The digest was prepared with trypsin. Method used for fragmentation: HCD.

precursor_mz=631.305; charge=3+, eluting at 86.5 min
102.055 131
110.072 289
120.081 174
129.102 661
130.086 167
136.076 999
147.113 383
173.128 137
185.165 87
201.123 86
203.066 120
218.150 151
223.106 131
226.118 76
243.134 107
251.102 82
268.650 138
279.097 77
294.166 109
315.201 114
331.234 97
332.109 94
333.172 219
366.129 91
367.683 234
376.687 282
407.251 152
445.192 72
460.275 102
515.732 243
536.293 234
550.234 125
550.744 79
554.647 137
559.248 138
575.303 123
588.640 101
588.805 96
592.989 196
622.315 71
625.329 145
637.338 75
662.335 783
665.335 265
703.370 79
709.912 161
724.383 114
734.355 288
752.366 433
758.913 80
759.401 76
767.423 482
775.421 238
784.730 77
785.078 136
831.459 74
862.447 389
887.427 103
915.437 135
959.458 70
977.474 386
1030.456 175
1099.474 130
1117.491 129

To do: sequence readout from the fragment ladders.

The precursor ion at m/z 631.305 carries charge 3+, so its neutral mass is 1890.893 Da.

y ladder, read from the C-terminal end, beginning with water plus a proton (19.018):
y1 147.113: +128.095 = K
y2 218.150: +71.037 = A
y3 331.234: +113.084 = L/I
y4 460.275: +129.041 = E
y5 575.303: +115.028 = D
y6 662.335: +87.032 = S
y7 775.421: +113.086 = L/I
y8 862.447: +87.026 = S
y9 977.474: +115.027 = D
What remains between the final y ion and the whole peptide (MH+)? 914.43 = an unread stretch

From the N-terminus, the b series, with one proton (1.007) as its origin:
b2 294.166: +293.159 = a gap consistent with H + R
b3 407.251: +113.085 = L/I
b4 536.293: +129.042 = E
b5 665.335: +129.042 = E
b6 752.366: +87.031 = S
b7 915.437: +163.071 = Y
b8 1030.456: +115.019 = D
b9 1117.491: +87.035 = S

Putting the steps together: (293.159 Da)LEESYDSLSDELAK. This is not a full sequence. Read L as L or I.

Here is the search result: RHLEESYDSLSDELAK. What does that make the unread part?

The gap of 293.159 is RH, calculated 293.160.
Peptide mass: 1890.896 Da (calculated).

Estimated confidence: 0.99
Marked peaks: 136.076 imm(Y), 662.335 y(6)+, 129.102 y(1)-H2O+, 752.366 b(6)+, 862.447 y(8)+, 977.474 y(9)+, 147.113 y(1)+, 110.072 imm(H), 734.355 b(6)-H2O+, 376.687 b(6)++, 665.335 b(5)+, 515.732 b(8)++, 775.421 y(7)+, 536.293 b(4)+, 367.683 b(6)-H2O++, 333.172 b(5)++, 1030.456 b(8)+, 130.086 y(1)-NH3+, 407.251 b(3)+, 218.150 y(2)+, 559.248 b(9)++, 268.650 b(4)++, 915.437 b(7)+, 102.055 imm(E), 223.106 int(SY-CO), 1099.474 b(9)-H2O+, 1117.491 b(9)+, 575.303 y(5)+, 203.066 int(DS), 294.166 b(2)+, 243.134 int(LE), 460.275 y(4)+, 331.234 y(3)+, 332.109 int(SDE), 366.129 int(SYD), 201.123 y(2)-NH3+, 251.102 int(SY), 279.097 int(YD), 637.338 a(5)+, 445.192 int(LSDE), 959.458 y(9)-H2O+